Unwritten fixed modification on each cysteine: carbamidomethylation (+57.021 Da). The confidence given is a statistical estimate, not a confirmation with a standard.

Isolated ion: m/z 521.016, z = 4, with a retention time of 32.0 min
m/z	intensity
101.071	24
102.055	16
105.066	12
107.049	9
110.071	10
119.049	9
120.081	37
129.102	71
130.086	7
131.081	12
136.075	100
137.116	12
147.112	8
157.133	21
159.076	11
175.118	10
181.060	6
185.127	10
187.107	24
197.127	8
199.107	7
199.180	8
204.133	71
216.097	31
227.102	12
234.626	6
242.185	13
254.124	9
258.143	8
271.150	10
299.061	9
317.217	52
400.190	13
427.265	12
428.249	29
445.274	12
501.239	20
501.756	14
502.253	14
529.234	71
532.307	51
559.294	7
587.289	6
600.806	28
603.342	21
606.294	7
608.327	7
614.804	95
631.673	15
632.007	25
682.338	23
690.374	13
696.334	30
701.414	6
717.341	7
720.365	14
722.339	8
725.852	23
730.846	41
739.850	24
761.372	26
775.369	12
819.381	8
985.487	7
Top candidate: unassigned
Measured neutral mass: 2080.035 Da

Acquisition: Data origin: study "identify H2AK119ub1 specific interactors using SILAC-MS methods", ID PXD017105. Sample from Homo sapiens. Recorded for this sample: strain: HEK293T; material: nuclear extract pull-down; extract: mononucleosome pull-down, in-gel digest; bait: H2AK119ub1 mononucleosome and unmodified H2A mononucleosome mixed. Digestion: trypsin. The peptide ions were fragmented by HCD; the mass spectrometer was Q Exactive.